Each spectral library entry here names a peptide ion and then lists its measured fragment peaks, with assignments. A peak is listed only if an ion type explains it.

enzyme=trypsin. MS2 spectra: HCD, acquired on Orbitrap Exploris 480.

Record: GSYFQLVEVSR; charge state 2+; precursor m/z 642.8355
1140.610 <39> "y9+"
977.546 <420> "y8+"
960.519 <21> "y8-NH3+"
830.477 <619> "y7+"
813.450 <140> "y7-NH3+"
812.466 <53> "y7-H2O+"
702.418 <674> "y6+"
589.333 <510> "y5+"
490.264 <273> "y4+"
472.253 <20> "y4-H2O+"
455.195 <37> "b4+"
439.200 <40> "YFQ internal"
427.199 <51> "a4+"
406.737 <44> "y7-H2O++"
389.220 <23> "FQL internal"
361.221 <109> "y3+"
311.140 <36> "YF internal"
308.125 <132> "b3+"
290.115 <309> "b3-H2O+"
283.145 <112> "YF-CO internal"
280.130 <25> "a3+"
276.135 <132> "FQ internal"
262.152 <100> "y2+"
251.104 <24> "SY internal"
245.125 <25> "y2-NH3+"
242.151 <39> "QL internal"
229.119 <30> "VE internal"
223.109 <27> "SY-CO internal"
201.124 <25> "VE-CO internal"
175.120 <102> "y1+"
145.061 <26> "b2+"
136.076 <1000> "immonium Y"
120.081 <313> "immonium F"
102.055 <33> "immonium E"
101.071 <67> "immonium Q"
Confidence in the match: confident, 99%

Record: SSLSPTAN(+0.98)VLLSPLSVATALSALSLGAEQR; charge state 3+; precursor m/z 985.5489
1450.787 <112> "b15-H2O+"
1388.760 <166> "y14+ 13C"
1387.760 <154> "y14+"
1381.766 <78> "b14+"
1316.722 <284> "y13+"
1215.675 <189> "y12+"
1171.627 <313> "b12+"
1153.615 <194> "b12-H2O+"
1144.637 <488> "y11+"
1084.594 <350> "b11+"
1066.582 <162> "b11-H2O+"
1031.552 <897> "y10+"
971.509 <213> "b10+"
953.497 <109> "b10-H2O+"
944.520 <543> "y9+"
873.482 <744> "y8+"
858.423 <271> "b9+"
840.413 <162> "b9-H2O+"
760.398 <981> "y7+"
673.365 <499> "y6+"
644.328 <131> "b7+"
626.315 <98> "b7-H2O+"
597.326 <89> "PTAN(+0.98)VL internal"
560.281 <1000> "y5+"
503.259 <310> "y4+"
484.242 <71> "PTAN(+0.98)V internal"
432.222 <197> "y3+"
385.173 <144> "PTAN(+0.98) internal"
375.189 <325> "b4+"
357.178 <138> "b4-H2O+"
303.179 <277> "y2+"
298.177 <143> "LSP internal"
288.156 <123> "b3+"
280.167 <292> "LSP-H2O internal"
270.146 <245> "b3-H2O+"
201.124 <109> "SL internal"
175.120 <206> "y1+"
Confidence in the match: probable, 95%

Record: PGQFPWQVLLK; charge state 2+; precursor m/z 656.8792
1215.693 <264> "y10+"
1158.674 <40> "y9+"
1141.646 <35> "y9-NH3+"
1053.556 <51> "b9+"
1030.612 <357> "y8+"
940.471 <107> "b8+"
883.543 <950> "y7+"
841.403 <91> "b7+"
786.490 <99> "y6+"
737.438 <122> "PWQVLL internal"
713.343 <36> "b6+"
648.363 <42> "precursor-NH3++"
624.353 <195> "PWQVL internal"
600.411 <74> "y5+"
559.268 <38> "QFPW internal"
511.269 <231> "PWQV internal"
472.351 <119> "y4+"
442.275 <112> "y7++"
430.210 <208> "b4+"
413.184 <49> "b4-NH3+"
412.199 <285> "b4-H2O+"
402.215 <240> "a4+"
373.282 <88> "y3+"
284.141 <68> "PW internal"
283.141 <1000> "b3+"
260.198 <160> "y2+"
255.146 <164> "a3+"
186.088 <80> "GQ internal"
159.092 <56> "immonium W"
155.082 <223> "b2+"
147.113 <213> "y1+"
130.087 <104> "y1-NH3+"
129.103 <187> "y1-H2O+"
127.087 <115> "a2+"
120.081 <300> "immonium F"
101.071 <297> "immonium Q"
Confidence in the match: confident, 99%

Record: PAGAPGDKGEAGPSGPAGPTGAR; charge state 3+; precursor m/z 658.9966
1281.623 <122> "y15+"
1249.589 <33> "b15+"
1095.558 <144> "y13+"
1024.522 <161> "y12+"
1008.476 <71> "b12+"
967.499 <198> "y11+"
951.458 <34> "b11+"
939.462 <182> "y22++"
903.942 <271> "y21++"
895.436 <34> "y21-NH3++"
880.421 <44> "b10+"
875.434 <78> "y20++"
870.445 <144> "y10+"
839.913 <1000> "y19++"
831.410 <105> "y19-H2O++ 13C"
830.908 <88> "y19-H2O++"
791.388 <58> "y18++"
783.413 <228> "y9+"
762.879 <43> "y17++"
726.392 <301> "y8+"
705.363 <72> "y16++"
696.359 <40> "y16-H2O++"
652.990 <54> "precursor-H2O+++"
629.339 <81> "y7+"
625.297 <37> "b15++"
584.270 <57> "PGDKGE internal"
558.302 <216> "y6+"
512.765 <36> "y12++"
501.280 <94> "y5+"
484.252 <109> "y11++"
398.205 <119> "PGDK internal"
363.698 <124> "y8++"
297.157 <414> "b4+"
283.141 <40> "GAPG internal"
270.110 <83> "PGD internal"
269.162 <258> "a4+"
242.114 <104> "GPS internal"
226.119 <399> "b3+"
175.120 <44> "y1+"
169.098 <262> "b2+"
155.082 <174> "PG internal"
141.103 <397> "a2+"
127.087 <187> "PG-CO internal"
Confidence in the match: confident, 99%